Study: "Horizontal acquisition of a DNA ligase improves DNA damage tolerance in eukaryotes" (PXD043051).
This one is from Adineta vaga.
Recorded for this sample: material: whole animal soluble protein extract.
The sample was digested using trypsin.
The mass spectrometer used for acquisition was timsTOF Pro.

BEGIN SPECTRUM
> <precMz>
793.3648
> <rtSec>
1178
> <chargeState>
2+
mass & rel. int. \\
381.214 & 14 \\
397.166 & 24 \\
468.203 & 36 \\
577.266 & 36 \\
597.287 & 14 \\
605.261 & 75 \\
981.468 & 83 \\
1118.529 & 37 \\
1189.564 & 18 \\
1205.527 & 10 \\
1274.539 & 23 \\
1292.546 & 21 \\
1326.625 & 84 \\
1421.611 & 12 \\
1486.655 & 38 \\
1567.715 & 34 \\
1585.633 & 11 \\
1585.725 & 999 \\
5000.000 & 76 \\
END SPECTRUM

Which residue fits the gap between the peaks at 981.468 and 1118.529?
Observed 137.061, residue mass 137.059, matched to histidine (H).

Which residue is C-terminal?
The residue is lysine (K).

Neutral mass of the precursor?
(m/z − 1.00728) × 2 = 1584.715 Da.

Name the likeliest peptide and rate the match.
{"VC[Carbamidomethyl]HAHPTWSESFK": "99%"}

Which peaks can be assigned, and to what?
381.214 [y(3)] | 597.287 [y(5)] | 981.468 [y(8)] | 1118.529 [y(9)] | 1189.564 [y(10)] | 1326.625 [y(11)] | 1486.655 [y(12)] | 397.166 [b(3)] | 468.203 [b(4)] | 605.261 [b(5)] | 1205.527 [b(10)] | 1292.546 [b(11)] | 1274.539 [b(11)-H2O] | 1421.611 [b(12)-H2O] | 577.266 [a(5)] | 1585.725 [p]